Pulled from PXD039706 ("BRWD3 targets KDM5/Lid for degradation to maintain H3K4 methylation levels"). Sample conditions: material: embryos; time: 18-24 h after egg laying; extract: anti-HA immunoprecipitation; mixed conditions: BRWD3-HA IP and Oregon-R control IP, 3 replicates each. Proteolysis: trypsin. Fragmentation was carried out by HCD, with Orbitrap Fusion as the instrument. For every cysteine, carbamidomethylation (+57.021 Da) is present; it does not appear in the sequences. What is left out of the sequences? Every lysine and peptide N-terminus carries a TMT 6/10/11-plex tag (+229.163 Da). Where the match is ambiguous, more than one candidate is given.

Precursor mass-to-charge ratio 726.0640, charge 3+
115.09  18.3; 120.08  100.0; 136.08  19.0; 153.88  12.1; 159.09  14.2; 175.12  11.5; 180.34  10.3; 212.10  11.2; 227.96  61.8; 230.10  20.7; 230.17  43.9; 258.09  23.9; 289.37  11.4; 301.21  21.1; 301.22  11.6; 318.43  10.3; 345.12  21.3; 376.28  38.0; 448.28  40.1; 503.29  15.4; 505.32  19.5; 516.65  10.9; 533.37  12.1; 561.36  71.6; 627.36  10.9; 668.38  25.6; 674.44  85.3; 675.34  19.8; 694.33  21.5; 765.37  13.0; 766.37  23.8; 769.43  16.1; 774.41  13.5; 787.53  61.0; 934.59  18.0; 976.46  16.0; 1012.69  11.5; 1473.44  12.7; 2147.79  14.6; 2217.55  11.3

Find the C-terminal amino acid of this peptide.
Lysine (K).

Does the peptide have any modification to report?
None to report.

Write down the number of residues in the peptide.
Its length is 14 residues.

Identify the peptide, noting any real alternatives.
AFILLFPCSETYEK, probability 0.99

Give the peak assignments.
376.28 y1, 505.32 y2, 668.38 y3, 769.43 y4, 301.21 b1, 448.28 b2, 561.36 b3, 674.44 b4, 787.53 b5, 934.59 b6, 533.37 a3, 230.10 internal PC-CO, 258.09 internal PC, 345.12 internal PCS, 120.08 imm. F, 136.08 imm. Y, 230.17 intact tag